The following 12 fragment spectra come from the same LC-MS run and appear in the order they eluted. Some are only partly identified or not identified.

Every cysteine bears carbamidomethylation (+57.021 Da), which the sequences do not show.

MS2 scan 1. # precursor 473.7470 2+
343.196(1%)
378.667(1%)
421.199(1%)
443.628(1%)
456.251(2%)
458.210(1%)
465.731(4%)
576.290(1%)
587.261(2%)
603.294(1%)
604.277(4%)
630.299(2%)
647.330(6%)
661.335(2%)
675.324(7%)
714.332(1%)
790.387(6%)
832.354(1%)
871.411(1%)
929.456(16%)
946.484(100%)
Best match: REGNFAPR - good, 90%
Modifications: none; Precursor neutral mass: 945.479 Da
Labelled peaks: 946.48 [parent], 675.32 [b6], 647.33 [a6], 790.39 [y7], 604.28 [b5], 661.34 [y6], 587.26 [b5-NH3], 576.29 [a5]

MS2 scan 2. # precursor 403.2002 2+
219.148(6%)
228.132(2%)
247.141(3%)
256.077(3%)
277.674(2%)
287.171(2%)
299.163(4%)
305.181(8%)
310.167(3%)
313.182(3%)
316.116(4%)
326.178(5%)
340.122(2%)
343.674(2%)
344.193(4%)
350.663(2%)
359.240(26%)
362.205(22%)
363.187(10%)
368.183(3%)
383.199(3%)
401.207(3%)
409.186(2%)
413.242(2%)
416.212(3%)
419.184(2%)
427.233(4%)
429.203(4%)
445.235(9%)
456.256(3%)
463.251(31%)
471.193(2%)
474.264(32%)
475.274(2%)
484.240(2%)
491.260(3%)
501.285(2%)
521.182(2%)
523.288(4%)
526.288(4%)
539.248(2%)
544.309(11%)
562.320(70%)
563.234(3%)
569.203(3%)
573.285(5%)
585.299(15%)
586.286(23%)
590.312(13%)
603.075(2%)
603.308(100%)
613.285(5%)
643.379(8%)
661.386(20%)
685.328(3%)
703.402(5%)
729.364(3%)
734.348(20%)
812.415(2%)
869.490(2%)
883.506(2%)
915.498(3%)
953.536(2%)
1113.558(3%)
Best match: AMEDALR - firm, 98%
Modifications: none; Precursor neutral mass: 804.386 Da
Labelled peaks: 603.31 [y5], 474.26 [y4], 359.24 [y3], 586.29 [y5-NH3], 734.35 [y6], 585.30 [y5-H2O], 316.12 [EDA internal], 456.26 [y4-H2O]

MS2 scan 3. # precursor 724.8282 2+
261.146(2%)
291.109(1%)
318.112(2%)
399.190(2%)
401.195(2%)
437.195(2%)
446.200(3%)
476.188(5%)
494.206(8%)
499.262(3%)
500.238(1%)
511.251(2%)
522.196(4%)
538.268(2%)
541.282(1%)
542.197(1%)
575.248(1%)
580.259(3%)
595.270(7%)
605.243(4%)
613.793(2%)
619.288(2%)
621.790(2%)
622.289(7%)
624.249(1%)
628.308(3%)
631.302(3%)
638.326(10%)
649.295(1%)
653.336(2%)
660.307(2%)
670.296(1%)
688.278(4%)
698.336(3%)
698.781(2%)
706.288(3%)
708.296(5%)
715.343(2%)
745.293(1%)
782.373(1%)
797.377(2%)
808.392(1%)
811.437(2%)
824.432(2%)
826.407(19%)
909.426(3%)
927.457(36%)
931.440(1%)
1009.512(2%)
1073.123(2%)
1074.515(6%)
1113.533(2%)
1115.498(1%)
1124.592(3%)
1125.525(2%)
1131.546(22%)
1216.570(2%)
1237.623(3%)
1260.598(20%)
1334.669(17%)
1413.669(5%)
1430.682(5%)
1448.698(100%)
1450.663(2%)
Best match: GMEGFTTPETHNK - firm, 99%
Modifications: none; Precursor neutral mass: 1447.642 Da
Labelled peaks: 927.46 [y8], 1131.55 [y10], 1260.60 [y11], 826.41 [y7], 494.21 [a5], 622.29 [y11-NH3++], 1074.52 [y9], 605.24 [b6-H2O], 522.20 [b5], 499.26 [y4], 628.31 [y5], 706.29 [b7-H2O], 1113.53 [y10-H2O], 318.11 [b3], 621.79 [y11-H2O++], 808.39 [y7-H2O]

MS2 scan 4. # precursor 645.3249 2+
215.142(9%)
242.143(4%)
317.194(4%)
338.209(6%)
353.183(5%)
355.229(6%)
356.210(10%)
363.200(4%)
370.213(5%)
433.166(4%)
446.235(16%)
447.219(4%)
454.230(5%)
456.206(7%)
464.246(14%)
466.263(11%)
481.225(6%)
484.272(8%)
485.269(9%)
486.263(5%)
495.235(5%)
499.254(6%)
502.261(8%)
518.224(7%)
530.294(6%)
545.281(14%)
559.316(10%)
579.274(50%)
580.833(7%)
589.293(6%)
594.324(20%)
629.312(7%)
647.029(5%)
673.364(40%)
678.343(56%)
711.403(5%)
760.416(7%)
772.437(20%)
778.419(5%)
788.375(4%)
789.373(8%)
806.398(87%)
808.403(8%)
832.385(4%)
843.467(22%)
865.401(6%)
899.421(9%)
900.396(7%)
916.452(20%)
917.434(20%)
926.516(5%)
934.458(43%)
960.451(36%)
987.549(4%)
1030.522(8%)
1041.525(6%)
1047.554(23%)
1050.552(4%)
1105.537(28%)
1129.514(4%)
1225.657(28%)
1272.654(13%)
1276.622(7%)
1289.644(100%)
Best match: LADM[Oxidation]AVNIEAAR - firm, 99%
Modifications: oxidation on M4; Precursor neutral mass: 1288.635 Da
Labelled peaks: 1289.64 [parent], 673.36 [y6], 1105.54 [y10], 843.47 [y8], 772.44 [y7], 446.24 [y4], 559.32 [y5], 518.22 [b5], 454.23 [b5-CH4SO], 317.19 [y3]

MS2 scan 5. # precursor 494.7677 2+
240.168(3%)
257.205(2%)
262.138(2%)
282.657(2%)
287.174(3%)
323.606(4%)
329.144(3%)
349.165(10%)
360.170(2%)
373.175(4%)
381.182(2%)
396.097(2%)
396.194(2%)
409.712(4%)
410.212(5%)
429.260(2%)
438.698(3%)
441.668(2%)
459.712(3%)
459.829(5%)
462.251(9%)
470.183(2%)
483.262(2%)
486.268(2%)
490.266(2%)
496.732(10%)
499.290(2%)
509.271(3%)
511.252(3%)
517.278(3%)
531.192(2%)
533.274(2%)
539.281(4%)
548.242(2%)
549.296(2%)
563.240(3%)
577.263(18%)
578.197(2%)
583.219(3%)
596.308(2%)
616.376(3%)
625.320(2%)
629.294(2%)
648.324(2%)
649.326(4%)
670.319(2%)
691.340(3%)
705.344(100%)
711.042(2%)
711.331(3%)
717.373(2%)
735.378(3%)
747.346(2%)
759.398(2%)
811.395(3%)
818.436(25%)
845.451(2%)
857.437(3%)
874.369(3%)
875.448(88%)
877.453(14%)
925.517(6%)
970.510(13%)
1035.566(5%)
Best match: IGLGADLSDK - firm, 99%
Modifications: none; Species: Flavobacterium johnsoniae; Precursor neutral mass: 987.521 Da
Labelled peaks: 705.34 [y7], 875.45 [y9], 818.44 [y8], 349.17 [y3], 462.25 [y4], 409.71 [y8++], 509.27 [b6-H2O], 857.44 [y9-H2O], 648.32 [y6], 262.14 [y2]

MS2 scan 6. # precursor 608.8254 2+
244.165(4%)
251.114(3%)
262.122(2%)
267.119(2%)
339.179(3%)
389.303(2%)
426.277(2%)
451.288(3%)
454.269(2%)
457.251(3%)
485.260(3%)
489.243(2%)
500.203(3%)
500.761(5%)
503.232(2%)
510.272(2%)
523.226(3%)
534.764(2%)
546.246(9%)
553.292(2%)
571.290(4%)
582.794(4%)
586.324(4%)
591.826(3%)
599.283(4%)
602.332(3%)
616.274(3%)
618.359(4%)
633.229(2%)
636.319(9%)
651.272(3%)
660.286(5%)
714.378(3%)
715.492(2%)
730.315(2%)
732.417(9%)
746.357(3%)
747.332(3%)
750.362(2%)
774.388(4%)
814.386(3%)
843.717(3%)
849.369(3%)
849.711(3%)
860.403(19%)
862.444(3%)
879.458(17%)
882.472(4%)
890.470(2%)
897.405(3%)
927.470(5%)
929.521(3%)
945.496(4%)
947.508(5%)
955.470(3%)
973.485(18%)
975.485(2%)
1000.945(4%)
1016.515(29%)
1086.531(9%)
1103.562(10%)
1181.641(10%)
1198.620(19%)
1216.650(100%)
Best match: LSHFNFNLPK - firm, 99%
Modifications: none; Species: Flavobacterium johnsoniae; Precursor neutral mass: 1215.636 Da
Labelled peaks: 1216.65 [parent], 1016.52 [y8], 860.40 [b7], 973.49 [b8], 879.46 [y7], 1103.56 [y9], 1086.53 [y9-NH3], 732.42 [y6], 546.25 [HFNF internal], 618.36 [y5], 244.17 [y2], 945.50 [a8], 599.28 [b5], 955.47 [b8-H2O], 457.25 [a4], 485.26 [b4], 746.36 [b6], 523.23 [FNFN internal], 862.44 [y7-NH3], 454.27 [y4-NH3], 489.24 [NFNL internal]

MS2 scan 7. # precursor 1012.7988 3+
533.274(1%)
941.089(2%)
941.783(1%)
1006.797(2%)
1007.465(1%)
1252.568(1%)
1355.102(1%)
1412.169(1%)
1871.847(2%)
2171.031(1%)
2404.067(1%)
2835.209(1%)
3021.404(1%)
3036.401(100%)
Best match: SQIGFTNSFSTGRPYNDPNQTQFMNGK - tentative, 60%
Precursor neutral mass: 3035.375 Da
Labelled peaks: 3036.40 [parent], 1006.80 [parent-H2O+++], 1252.57 [y22++], 533.27 [b5]

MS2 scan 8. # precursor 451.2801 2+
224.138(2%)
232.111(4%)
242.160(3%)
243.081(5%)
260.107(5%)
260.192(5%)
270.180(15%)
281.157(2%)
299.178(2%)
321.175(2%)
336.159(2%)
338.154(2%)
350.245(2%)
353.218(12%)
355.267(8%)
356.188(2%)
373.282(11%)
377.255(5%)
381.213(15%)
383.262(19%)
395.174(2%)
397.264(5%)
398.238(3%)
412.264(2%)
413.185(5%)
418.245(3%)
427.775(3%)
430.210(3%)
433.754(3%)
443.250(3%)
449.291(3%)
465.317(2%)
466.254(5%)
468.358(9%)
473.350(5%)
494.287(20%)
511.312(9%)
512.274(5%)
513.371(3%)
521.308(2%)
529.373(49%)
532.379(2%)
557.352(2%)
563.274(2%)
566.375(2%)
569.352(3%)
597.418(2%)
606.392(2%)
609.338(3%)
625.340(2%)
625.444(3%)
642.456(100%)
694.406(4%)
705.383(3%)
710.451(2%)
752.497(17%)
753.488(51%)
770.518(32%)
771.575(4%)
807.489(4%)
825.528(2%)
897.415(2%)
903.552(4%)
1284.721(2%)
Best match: MQLGVLLK - firm, 99%
Modifications: none; Precursor neutral mass: 900.546 Da
Labelled peaks: 642.46 [y6], 753.49 [y7-NH3], 529.37 [y5], 770.52 [y7], 270.18 [LGV internal], 373.28 [y3], 243.08 [b2-NH3], 260.11 [b2], 413.19 [b4-NH3], 232.11 [a2], 430.21 [b4], 398.24 [QLGV internal], 625.34 [b6-NH3]

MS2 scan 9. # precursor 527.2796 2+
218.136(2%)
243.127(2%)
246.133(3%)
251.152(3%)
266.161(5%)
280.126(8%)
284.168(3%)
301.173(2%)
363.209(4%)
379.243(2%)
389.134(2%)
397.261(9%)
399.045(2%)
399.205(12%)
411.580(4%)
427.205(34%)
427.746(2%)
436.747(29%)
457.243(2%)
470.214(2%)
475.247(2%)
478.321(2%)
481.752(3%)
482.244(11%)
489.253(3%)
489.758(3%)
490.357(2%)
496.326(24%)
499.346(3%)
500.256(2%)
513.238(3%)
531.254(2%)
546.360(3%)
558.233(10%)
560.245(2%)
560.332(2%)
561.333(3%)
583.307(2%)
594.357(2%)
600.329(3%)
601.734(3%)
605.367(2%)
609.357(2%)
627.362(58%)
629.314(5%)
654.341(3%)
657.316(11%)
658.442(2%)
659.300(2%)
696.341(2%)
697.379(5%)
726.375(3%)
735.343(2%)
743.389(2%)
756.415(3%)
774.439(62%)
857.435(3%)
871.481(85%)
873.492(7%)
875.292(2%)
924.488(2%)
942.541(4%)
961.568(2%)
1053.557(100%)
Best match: [Gln->pyro-Glu]-QAPFMVLHK - firm, 99%
Modifications: cyclisation to pyroglutamate on the N-terminus; Precursor neutral mass: 1052.545 Da
Labelled peaks: 1053.56 [parent], 871.48 [y7], 774.44 [y6], 627.36 [y5], 427.21 [b4], 496.33 [y4], 399.21 [a4], 657.32 [b6], 558.23 [b5], 397.26 [y3], 280.13 [b3], 629.31 [a6], 266.16 [y2-H2O], 942.54 [y8], 284.17 [y2], 251.15 [LH internal]

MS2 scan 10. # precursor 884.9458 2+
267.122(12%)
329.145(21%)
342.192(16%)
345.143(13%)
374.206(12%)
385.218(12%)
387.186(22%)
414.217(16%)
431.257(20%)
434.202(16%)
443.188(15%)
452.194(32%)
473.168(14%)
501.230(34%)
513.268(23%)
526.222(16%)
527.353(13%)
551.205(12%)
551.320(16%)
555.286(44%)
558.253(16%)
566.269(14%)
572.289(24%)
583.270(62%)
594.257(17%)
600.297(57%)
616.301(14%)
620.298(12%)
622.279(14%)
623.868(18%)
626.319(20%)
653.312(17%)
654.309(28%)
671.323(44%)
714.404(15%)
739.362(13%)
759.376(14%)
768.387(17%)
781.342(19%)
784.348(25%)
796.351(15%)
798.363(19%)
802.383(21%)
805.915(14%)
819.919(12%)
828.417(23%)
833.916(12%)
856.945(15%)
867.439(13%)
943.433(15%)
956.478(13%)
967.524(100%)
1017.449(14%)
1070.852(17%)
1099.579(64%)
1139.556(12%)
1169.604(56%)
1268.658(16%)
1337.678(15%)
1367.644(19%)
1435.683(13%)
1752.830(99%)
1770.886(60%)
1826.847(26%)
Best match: SALDNVAMPLYYQGVK - good, 90%
Modifications: none; Precursor neutral mass: 1767.877 Da
Labelled peaks: 967.52 [y8], 583.27 [b6-NH3], 600.30 [b6], 1169.60 [y10], 671.32 [b7], 501.23 [b5], 654.31 [b7-NH3], 387.19 [b4], 329.15 [DNV internal], 802.38 [b8], 431.26 [y4], 626.32 [y11-NH3++], 1268.66 [y11], 805.92 [y14++], 374.21 [PLY internal]

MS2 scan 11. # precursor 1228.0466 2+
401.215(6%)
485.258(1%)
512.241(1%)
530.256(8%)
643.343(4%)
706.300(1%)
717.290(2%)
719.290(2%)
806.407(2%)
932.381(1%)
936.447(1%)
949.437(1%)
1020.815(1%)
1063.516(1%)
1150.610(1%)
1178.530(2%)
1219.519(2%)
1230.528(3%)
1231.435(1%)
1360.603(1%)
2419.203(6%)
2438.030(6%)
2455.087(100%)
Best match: VNENNYSQFENFYYIEPER - good, 90%
Modifications: none; Species: Flavobacterium johnsoniae; Precursor neutral mass: 2454.079 Da
Labelled peaks: 2455.09 [parent], 530.26 [y4], 401.22 [y3], 643.34 [y5], 717.29 [b6-NH3], 806.41 [y6], 932.38 [b8-NH3]

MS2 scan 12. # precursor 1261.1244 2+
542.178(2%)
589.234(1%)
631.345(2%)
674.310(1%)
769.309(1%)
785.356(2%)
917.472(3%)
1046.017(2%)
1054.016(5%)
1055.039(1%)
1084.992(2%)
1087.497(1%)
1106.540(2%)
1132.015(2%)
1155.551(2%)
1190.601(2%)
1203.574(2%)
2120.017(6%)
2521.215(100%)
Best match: ITGESWELSTVEGDVSTVANGELK - tentative, 60%
Precursor neutral mass: 2520.234 Da
Labelled peaks: 2521.22 [parent], 1203.57 [b11], 631.35 [y6], 785.36 [b7-H2O], 674.31 [b6]

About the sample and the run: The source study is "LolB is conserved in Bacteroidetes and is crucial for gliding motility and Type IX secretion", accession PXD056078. Biological source: Flavobacterium johnsoniae. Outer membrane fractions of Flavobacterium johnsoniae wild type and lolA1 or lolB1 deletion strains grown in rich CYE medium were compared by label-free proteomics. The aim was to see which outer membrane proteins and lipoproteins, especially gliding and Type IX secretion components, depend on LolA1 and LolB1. Proteolysis was carried out with trypsin. The instrument was timsTOF Pro.